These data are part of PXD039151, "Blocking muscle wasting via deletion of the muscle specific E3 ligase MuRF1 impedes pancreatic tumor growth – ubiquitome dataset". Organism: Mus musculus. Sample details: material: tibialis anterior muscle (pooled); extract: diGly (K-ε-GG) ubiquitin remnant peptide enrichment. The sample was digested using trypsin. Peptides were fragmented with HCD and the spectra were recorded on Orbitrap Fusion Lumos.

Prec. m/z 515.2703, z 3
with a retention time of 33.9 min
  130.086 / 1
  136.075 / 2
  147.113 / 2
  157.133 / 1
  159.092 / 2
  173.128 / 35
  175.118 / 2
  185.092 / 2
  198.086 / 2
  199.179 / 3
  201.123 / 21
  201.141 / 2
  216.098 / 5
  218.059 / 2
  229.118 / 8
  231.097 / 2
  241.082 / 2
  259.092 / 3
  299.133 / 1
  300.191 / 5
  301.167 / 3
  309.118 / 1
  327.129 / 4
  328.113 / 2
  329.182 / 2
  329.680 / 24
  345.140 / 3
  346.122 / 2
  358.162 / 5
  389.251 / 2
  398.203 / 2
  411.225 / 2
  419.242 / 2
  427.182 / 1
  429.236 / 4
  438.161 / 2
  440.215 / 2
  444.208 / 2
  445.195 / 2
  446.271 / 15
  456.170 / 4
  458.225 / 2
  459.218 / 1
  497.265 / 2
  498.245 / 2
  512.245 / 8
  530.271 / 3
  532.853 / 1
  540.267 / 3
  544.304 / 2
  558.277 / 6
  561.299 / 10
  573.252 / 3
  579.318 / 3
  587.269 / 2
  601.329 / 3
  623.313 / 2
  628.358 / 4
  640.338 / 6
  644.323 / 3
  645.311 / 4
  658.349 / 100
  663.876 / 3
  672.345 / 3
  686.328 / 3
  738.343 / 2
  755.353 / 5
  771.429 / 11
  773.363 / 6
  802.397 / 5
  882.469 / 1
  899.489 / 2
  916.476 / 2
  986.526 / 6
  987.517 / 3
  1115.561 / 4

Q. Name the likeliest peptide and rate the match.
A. SLVEESQLPDGK[+114.0429]K (confidence 0.99)

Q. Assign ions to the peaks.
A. 130.086: y(1)-NH3; 147.113: y(1); 173.128: a(2); 198.086: internal SQ-H2O; 201.123: b(2); 216.098: internal SQ; 229.118: internal VE; 231.097: internal EE-CO; 241.082: internal EE-H2O; 259.092: internal EE; 300.191: b(3); 327.129: internal ESQ-H2O; 328.113: internal EES-H2O; 329.182: internal SQL; 329.680: y(5)^2; 345.140: internal ESQ; 346.122: internal EES; 358.162: internal VEE; 389.251: y(2); 411.225: b(4)-H2O; 429.236: b(4); 445.195: internal VEES; 446.271: y(3); 458.225: internal ESQL; 512.245: internal PDGK[+114.0429]; 540.267: b(5)-H2O; 558.277: b(5); 561.299: y(4); 640.338: y(5)-H2O; 645.311: b(6); 658.349: y(5); 672.345: y(11)^2; 755.353: b(7)-H2O; 771.429: y(6); 773.363: b(7); 882.469: y(7)-NH3; 899.489: y(7); 986.526: y(8); 1115.561: y(9)